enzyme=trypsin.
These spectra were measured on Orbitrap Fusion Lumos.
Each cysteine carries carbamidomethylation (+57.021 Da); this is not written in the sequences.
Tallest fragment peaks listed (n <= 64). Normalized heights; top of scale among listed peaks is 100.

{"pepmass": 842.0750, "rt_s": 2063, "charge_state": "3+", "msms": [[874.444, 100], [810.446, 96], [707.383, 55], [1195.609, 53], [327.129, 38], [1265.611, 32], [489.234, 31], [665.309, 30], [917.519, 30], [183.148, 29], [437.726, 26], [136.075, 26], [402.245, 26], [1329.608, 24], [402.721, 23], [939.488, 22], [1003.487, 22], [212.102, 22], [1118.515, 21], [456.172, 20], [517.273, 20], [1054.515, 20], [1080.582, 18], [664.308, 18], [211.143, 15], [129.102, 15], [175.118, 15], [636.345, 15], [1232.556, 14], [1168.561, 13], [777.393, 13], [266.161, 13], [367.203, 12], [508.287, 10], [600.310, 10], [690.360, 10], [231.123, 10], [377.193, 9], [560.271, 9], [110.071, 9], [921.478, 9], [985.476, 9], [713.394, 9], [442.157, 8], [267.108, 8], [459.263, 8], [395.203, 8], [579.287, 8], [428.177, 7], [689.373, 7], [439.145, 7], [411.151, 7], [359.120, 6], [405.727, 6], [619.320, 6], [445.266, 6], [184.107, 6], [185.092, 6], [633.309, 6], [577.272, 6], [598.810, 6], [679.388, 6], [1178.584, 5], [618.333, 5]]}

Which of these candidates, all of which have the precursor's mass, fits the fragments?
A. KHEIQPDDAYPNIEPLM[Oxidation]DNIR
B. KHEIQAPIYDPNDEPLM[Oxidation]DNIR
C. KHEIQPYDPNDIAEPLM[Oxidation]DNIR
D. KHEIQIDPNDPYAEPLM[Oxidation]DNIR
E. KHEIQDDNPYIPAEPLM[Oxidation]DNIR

KHEIQAPIYDPNDEPLM[Oxidation]DNIR (B). A count of matched b and y ions gives 13 for A, 22 for B, 13 for C, 12 for D and 12 for E.

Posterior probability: 0.99
Fragment annotation: y7 (874.444), y7-CH4SO (810.446), b6 (707.383), b10 (1195.609), int. DPN (327.129), y11-CH4SO (1265.611), int. PIYD (489.234), y11^2+ (665.309), b8 (917.519), int. PI-CO (183.148), y7^2+ (437.726), imm Y (136.075), y3 (402.245), y11 (1329.608), b7^2+ (402.721), y8-CH4SO (939.488), y8 (1003.487), int. PN (212.102), y9 (1118.515), int. PNDE (456.172), y4 (517.273), y9-CH4SO (1054.515), b9 (1080.582), y5 (664.308), int. PI (211.143), y1 (175.118), b5 (636.345), y10 (1232.556), y10-CH4SO (1168.561), y6 (777.393), b2 (266.161), b4 (508.287), y5-CH4SO (600.310), b6-NH3 (690.360), b3-H2O (377.193), imm H (110.071), y8-H2O (985.476), y6-CH4SO (713.394), int. DPND (442.157), int. HE (267.108), b8^2+ (459.263), b3 (395.203), b6-H2O (689.373), int. NDE (359.120), y7-CH4SO^2+ (405.727), b5-NH3 (619.320), int. PN-CO (184.107), y11-CH4SO^2+ (633.309), a6 (679.388), b10-NH3 (1178.584), b5-H2O (618.333)